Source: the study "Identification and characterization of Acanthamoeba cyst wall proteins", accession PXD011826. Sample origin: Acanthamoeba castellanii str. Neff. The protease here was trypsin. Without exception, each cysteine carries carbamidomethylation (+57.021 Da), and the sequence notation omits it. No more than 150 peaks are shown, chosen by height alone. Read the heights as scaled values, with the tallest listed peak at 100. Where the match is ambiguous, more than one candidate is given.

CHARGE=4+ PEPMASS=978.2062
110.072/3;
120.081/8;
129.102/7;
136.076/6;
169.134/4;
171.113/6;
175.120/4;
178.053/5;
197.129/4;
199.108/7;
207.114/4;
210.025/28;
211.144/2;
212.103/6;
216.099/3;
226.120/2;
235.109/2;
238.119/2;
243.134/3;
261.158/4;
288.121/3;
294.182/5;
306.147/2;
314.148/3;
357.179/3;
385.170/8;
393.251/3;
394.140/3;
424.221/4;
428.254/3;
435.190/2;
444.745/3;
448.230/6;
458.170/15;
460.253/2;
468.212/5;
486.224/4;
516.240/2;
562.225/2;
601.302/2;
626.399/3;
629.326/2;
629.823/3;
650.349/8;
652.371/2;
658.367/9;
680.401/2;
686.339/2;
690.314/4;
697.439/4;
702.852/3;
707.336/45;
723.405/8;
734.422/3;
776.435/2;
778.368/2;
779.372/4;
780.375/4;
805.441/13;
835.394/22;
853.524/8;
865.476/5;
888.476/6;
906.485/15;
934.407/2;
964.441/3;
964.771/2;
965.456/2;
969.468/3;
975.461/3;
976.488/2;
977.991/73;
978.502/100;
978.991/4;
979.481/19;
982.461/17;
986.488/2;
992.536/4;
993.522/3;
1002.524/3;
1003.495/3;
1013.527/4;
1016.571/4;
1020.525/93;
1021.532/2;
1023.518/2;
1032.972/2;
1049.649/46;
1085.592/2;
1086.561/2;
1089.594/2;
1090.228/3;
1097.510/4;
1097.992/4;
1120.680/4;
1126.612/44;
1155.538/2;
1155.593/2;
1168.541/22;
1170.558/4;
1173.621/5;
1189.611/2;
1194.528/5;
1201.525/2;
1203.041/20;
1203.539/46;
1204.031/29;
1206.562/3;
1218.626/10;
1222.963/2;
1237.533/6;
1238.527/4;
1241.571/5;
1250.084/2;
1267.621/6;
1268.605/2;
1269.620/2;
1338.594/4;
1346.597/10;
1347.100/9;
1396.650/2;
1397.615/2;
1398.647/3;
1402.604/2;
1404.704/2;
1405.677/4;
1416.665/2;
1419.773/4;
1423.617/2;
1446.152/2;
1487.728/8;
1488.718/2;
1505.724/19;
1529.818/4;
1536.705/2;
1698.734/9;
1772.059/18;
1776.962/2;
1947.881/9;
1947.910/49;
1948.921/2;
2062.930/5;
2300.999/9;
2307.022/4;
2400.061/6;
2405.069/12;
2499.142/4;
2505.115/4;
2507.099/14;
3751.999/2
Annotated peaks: 261.158 [y2] | 424.221 [y3] | 707.336 [y6] | 778.368 [y7] | 835.394 [y8] | 982.461 [y9] | 1168.541 [y10] | 1267.621 [y11] | 1398.647 [y12] | 1947.910 [y17] | 2062.930 [y18] | 2405.069 [y21] | 1203.041 [y21 2+] | 1346.597 [y24 2+] | 448.230 [b4] | 658.367 [b6] | 805.441 [b7] | 906.485 [b8] | 1020.525 [b9] | 1218.626 [b11] | 1404.704 [b13] | 702.852 [b13 2+] | 1505.724 [b14] | 129.102 [y1-H2O] | 690.314 [y6-NH3] | 964.441 [y9-H2O] | 1194.528 [y21-NH3 2+] | 888.476 [b8-H2O] | 444.745 [b8-H2O 2+] | 1002.524 [b9-H2O] | 1003.495 [b9-NH3] | 601.302 [b11-NH3 2+] | 629.326 [b12-H2O 2+] | 1487.728 [b14-H2O] | 992.536 [a9] | 171.113 [int. PT-CO] | 199.108 [int. PT] | 211.144 [int. PI] | 212.103 [int. NP] | 216.099 [int. TN] | 226.120 [int. GAP] | 288.121 [int. TGE] | 385.170 [int. PTGE] | 458.170 [int. PNMD] | 110.072 [Imm-H] | 120.081 [Imm-F] | 136.076 [Imm-Y] | 1021.532 [b9 isotope] | 1203.539 [y21 2+ isotope] | 1204.031 [y21 2+ 2nd isotope] | 1347.100 [y24 2+ isotope] | 1948.921 [y17 isotope]
Peptide call: AGYRPIFTNPTGETPNMDPLSDHMVWFGAPGEYNK 0.99
Molecular formula: C176H253N45O53S2
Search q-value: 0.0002
Protein: DJ1/PfpI superfamily protein (ACA1_132860, L8GVK7)
Location: 44-78
Observed mass: 3908.796 Da
Residues the ladder does not order: A1-R4, P5-I6, P10-T11, G12-E13, P15-M17, P19-H23, P30-E32, N34-K35